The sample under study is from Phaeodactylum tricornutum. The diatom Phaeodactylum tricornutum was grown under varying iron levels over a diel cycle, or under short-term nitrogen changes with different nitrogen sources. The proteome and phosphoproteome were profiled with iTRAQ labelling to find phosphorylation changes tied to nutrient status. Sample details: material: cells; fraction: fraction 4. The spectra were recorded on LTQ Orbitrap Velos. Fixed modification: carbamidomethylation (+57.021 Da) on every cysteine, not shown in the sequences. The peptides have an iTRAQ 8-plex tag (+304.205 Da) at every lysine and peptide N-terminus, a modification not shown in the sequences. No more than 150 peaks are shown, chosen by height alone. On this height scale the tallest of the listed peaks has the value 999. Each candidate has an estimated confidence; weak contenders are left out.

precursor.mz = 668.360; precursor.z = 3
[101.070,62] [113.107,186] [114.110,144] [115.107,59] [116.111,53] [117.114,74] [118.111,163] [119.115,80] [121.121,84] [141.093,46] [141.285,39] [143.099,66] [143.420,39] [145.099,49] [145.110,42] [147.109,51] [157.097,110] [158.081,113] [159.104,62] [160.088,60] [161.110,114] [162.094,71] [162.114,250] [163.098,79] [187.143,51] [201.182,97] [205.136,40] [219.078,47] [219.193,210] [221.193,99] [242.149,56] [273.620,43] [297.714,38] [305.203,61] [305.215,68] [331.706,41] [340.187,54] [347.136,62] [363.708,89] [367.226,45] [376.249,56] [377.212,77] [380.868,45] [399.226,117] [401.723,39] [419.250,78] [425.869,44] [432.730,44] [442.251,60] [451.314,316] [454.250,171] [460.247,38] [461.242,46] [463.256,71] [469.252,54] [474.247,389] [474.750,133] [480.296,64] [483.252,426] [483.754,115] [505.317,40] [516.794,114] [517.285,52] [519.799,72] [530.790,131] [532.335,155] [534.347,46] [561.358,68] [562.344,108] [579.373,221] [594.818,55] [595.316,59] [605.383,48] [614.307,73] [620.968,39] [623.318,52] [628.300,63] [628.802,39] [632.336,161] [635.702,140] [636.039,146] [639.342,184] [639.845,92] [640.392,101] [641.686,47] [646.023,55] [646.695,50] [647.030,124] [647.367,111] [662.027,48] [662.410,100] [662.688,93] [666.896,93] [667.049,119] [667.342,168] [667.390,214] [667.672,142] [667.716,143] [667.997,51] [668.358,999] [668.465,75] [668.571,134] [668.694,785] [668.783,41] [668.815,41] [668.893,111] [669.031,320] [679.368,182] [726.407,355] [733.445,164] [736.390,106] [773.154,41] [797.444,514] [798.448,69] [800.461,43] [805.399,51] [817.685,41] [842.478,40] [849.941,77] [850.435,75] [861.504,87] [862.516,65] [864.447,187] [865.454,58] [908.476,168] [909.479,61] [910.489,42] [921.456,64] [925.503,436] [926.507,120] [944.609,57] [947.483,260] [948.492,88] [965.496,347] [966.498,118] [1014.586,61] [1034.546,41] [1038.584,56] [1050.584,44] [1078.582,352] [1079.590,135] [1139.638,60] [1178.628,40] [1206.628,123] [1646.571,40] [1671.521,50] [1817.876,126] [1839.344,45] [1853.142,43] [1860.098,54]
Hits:
1. NLM(ox)GQTIQAM(ox)QK (prob. 0.99)
Theoretical neutral mass: 2002.0801 Da
Precursor neutral mass: 2002.058 Da
Order taken from the database: none
Interpreted peaks:
101.070: imm(Q)
113.107: reporter ion
114.110: reporter ion
115.107: reporter ion
116.111: reporter ion
117.114: reporter ion
118.111: reporter ion
119.115: reporter ion
121.121: reporter ion
219.078: internal-AM(ox)
242.149: internal-IQ
305.215: tag ion
331.706: y3-CH4SO++
347.136: internal-QAM(ox)
363.708: y3++
367.226: y4-CH4SO++
399.226: y4++
419.250: b1
451.314: y1
463.256: y5++
519.799: y6++
532.335: b2
561.358: y2-H2O
562.344: y2-NH3
579.373: y2
647.030: precursor-CH4SO+++
647.367: precursor-CH4SO+++ iso1
662.410: y3-CH4SO
662.688: precursor-NH3+++
668.358: precursor+++
668.694: precursor+++ iso1
679.368: b3
726.407: y3
733.445: y4-CH4SO
736.390: b4
797.444: y4
798.448: y4 iso1
800.461: b5-CH4SO
861.504: y5-CH4SO
862.516: y5-CH4SO iso1
864.447: b5
865.454: b5 iso1
908.476: y5-NH3
909.479: y5-NH3 iso1
910.489: y5-NH3 iso2
925.503: y5
926.507: y5 iso1
947.483: b6-H2O
948.492: b6-H2O iso1
965.496: b6
966.498: b6 iso1
1014.586: b7-CH4SO
1038.584: y6
1050.584: a7
1078.582: b7
1079.590: b7 iso1
1139.638: y7
1178.628: a8
1206.628: b8